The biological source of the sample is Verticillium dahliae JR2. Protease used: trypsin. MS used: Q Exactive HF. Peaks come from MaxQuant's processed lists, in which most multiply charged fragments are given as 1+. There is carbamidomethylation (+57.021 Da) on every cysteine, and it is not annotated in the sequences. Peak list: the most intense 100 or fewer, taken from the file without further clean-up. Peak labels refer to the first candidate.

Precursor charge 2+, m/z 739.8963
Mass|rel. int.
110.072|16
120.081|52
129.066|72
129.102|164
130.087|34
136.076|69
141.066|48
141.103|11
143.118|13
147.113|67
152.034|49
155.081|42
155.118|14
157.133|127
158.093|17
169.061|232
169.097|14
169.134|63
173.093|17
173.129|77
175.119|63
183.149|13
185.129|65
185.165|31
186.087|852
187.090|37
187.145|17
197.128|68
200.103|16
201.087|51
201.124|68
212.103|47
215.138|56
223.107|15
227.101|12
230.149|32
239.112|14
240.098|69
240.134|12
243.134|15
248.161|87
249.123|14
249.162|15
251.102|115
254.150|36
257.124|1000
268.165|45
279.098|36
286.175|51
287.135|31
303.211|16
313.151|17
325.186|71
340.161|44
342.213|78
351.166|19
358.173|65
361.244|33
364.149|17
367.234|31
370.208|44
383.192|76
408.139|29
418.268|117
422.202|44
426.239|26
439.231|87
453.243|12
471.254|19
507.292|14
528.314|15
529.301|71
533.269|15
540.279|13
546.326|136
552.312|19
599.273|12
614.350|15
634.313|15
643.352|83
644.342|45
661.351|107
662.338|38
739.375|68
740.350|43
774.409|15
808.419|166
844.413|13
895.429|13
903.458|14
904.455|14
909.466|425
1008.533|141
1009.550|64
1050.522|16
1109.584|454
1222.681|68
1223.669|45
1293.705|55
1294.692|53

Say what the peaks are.
| m/z | ion |
|---|---|
| 120.08 | Imm-F |
| 129.10 | y1-18 |
| 130.09 | y1-17 |
| 147.11 | y1 |
| 157.13 | AI-28 internal |
| 158.09 | a2 |
| 169.06 | b2-17 |
| 173.13 | TV-28 internal |
| 185.13 | AI internal |
| 186.09 | b2 |
| 187.09 | b2 13C |
| 187.15 | IT-28 internal |
| 197.13 | IT-18 internal |
| 200.10 | QA internal |
| 201.12 | TV internal |
| 215.14 | IT internal |
| 230.15 | y2-18 |
| 239.11 | b3-18 |
| 240.10 | b3-17 |
| 248.16 | y2 |
| 249.12 | TF internal |
| 249.16 | y2 13C |
| 257.12 | b3 |
| 268.17 | AIT-18 internal |
| 286.18 | AIT internal |
| 342.21 | a4 |
| 361.24 | y3 |
| 364.15 | TFD internal |
| 370.21 | b4 |
| 418.27 | y4 |
| 453.24 | b5-18 |
| 471.25 | b5 |
| 528.31 | y5-18 |
| 529.30 | y5-17 |
| 546.33 | y5 |
| 552.31 | b6-18 |
| 661.35 | y6 |
| 808.42 | y7 |
| 909.47 | y8 |
| 1008.53 | y9 |
| 1109.58 | y10 |
| 1293.71 | y12 |

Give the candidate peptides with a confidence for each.
GQAITVTFDQGLTK
Match confidence: 99%